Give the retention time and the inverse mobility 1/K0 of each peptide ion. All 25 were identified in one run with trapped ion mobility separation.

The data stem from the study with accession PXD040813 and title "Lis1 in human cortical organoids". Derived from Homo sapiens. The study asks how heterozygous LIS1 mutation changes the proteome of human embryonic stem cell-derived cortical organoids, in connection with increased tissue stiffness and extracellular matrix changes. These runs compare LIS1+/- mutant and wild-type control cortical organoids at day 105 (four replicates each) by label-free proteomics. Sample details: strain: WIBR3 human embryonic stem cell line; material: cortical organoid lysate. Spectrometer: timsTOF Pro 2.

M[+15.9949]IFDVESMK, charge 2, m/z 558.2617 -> 1/K0 0.850, RT 46.1 min
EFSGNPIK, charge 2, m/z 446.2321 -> 1/K0 0.752, RT 19.2 min
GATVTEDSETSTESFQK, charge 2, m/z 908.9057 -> 1/K0 1.035, RT 24.8 min
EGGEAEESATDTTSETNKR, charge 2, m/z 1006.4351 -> 1/K0 1.122, RT 9.0 min
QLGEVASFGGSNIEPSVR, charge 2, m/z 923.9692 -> 1/K0 1.060, RT 52.4 min
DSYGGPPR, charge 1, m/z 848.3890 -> 1/K0 1.211, RT 9.0 min
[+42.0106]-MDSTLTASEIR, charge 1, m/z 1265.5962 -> 1/K0 1.539, RT 53.7 min
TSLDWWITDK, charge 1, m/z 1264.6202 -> 1/K0 1.530, RT 63.1 min
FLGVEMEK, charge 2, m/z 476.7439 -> 1/K0 0.796, RT 40.6 min
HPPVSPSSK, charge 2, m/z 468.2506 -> 1/K0 0.770, RT 3.5 min
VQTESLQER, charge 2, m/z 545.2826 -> 1/K0 0.854, RT 10.8 min
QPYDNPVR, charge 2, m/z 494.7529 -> 1/K0 0.824, RT 14.1 min
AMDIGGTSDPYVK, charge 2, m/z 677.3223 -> 1/K0 0.944, RT 37.6 min
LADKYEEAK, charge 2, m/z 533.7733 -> 1/K0 0.863, RT 6.8 min
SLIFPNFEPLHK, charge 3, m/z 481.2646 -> 1/K0 0.786, RT 62.1 min
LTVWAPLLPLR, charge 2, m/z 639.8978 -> 1/K0 0.894, RT 81.3 min
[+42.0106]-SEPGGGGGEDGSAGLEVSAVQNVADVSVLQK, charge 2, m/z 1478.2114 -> 1/K0 1.329, RT 75.4 min
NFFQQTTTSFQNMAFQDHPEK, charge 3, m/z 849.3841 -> 1/K0 0.992, RT 62.5 min
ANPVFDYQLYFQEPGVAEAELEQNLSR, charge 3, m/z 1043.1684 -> 1/K0 1.005, RT 93.6 min
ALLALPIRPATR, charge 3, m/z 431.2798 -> 1/K0 0.780, RT 50.5 min
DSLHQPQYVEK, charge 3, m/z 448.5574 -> 1/K0 0.709, RT 16.4 min
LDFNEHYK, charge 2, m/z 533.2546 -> 1/K0 0.846, RT 20.7 min
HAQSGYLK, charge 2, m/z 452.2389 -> 1/K0 0.783, RT 3.9 min
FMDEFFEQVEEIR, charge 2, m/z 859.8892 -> 1/K0 1.020, RT 82.1 min
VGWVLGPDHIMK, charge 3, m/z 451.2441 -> 1/K0 0.747, RT 52.5 min